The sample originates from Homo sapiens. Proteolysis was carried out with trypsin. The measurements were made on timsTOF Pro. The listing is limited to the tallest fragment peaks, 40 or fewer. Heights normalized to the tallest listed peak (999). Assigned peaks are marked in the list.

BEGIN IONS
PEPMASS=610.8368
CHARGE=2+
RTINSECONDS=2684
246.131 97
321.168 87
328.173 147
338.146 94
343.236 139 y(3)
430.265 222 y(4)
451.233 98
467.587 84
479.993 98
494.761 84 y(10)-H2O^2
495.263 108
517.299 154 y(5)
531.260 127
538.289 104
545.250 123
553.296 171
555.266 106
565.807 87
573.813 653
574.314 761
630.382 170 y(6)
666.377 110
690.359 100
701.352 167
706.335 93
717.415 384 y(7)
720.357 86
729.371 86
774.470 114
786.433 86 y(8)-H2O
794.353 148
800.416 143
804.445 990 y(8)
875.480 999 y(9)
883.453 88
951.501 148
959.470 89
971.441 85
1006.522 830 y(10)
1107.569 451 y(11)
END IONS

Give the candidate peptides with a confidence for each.
  ITMASSLSSPVK	0.99

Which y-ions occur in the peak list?
y3, y4, y5, y6, y7, y8, y9, y10 and y11.

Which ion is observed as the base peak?
m/z 875.480 is labelled y(9), which refers to the last 9 residues (ASSLSSPVK), charge 1+.

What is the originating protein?
Ankyrin-3 (ANK3, Q12955), residues 1694 to 1705.

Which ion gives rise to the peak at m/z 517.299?
At m/z 517.299 the ion is y(5), which denotes the last 5 residues (SSPVK), charge 1+.